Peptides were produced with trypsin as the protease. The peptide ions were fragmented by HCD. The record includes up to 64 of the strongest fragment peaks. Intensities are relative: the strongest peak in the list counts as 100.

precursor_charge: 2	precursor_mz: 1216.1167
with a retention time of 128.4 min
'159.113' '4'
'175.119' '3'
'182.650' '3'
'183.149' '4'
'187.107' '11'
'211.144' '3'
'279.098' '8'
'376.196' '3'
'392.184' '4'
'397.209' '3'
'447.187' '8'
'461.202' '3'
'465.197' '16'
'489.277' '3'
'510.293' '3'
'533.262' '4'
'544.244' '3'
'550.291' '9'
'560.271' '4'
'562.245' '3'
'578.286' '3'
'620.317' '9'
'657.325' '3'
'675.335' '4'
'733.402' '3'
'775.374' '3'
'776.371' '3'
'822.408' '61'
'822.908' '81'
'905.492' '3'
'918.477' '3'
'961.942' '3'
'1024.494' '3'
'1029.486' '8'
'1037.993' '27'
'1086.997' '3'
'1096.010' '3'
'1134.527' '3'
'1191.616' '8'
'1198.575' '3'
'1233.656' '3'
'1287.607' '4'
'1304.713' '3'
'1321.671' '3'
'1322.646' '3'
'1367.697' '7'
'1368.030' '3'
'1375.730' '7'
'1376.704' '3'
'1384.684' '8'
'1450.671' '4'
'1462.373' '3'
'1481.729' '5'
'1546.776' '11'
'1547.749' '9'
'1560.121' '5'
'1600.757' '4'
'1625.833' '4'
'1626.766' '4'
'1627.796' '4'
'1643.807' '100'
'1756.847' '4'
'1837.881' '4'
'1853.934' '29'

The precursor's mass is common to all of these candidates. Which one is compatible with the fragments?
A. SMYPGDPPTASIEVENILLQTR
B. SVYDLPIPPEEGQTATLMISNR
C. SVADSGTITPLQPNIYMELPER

Option: B; peptide: SVYDLPIPPEEGQTATLMISNR. Tally of matched b and y ions: 1 for A, 15 for B and 2 for C.

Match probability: 99%
Fragment ions: [(1643.807, "y15"), (822.908, "y15^2 M+1"), (822.408, "y15^2"), (1853.934, "y17"), (465.197, "b4"), (187.107, "b2"), (1546.776, "y14"), (550.291, "a5"), (620.317, "y5"), (1191.616, "y11"), (447.187, "b4-H2O"), (279.098, "int(YD)"), (675.335, "b6"), (183.149, "int(LP-CO)"), (1626.766, "y15-NH3"), (560.271, "b5-H2O"), (159.113, "a2"), (392.184, "int(YDL)"), (175.119, "y1"), (657.325, "b6-H2O"), (905.492, "y8"), (578.286, "b5"), (211.144, "int(LP)"), (918.477, "y17-H2O^2"), (733.402, "y6"), (376.196, "y3"), (489.277, "y4")]